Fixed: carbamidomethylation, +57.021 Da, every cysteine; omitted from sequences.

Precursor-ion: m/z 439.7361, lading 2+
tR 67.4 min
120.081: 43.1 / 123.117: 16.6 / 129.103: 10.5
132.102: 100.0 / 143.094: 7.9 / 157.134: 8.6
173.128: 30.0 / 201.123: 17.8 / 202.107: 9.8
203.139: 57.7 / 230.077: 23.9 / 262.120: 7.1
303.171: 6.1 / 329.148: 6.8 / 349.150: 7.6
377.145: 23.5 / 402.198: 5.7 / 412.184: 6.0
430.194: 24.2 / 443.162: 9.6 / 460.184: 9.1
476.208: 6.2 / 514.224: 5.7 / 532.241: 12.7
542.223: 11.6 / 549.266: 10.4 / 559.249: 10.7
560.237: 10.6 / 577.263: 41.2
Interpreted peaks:
132.102 → y(1) +L
203.139 → y(2) +A
201.123 → b(2) +TV
430.194 → b(4) +DN
577.263 → b(5) +F
412.184 → b(4)-18
559.249 → b(5)-18
560.237 → b(5)-17
173.128 → a(2)
402.198 → a(4)
549.266 → a(5)
230.077 → DN internal
262.120 → NF internal
329.148 → VDN internal
377.145 → DNF internal
120.081 → imm F
Proposed peptides:
- TVDNFVAL (confidence 0.99)
Mods: none | Molecular formula: C40H63N9O13 | Calculated monoisotopic mass: 877.4545 Da | Error: +3.5 ppm | Backbone bonds with an ion: 5 of 7 | Source protein: Peptidyl-prolyl cis-trans isomerase B (PPIB, P23284) | Species: Homo sapiens | Measured neutral mass: 877.458 Da | Cleavage: one end was not made by the enzyme

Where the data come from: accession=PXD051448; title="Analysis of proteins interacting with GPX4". The sample comes from Homo sapiens. Sample details: strain: A375; material: cell lysate; genotype: overexpression of Flag-GPX4; extract: anti-Flag immunoprecipitation. Proteins were digested with trypsin. Fragmentation by HCD; spectra measured on LTQ Orbitrap.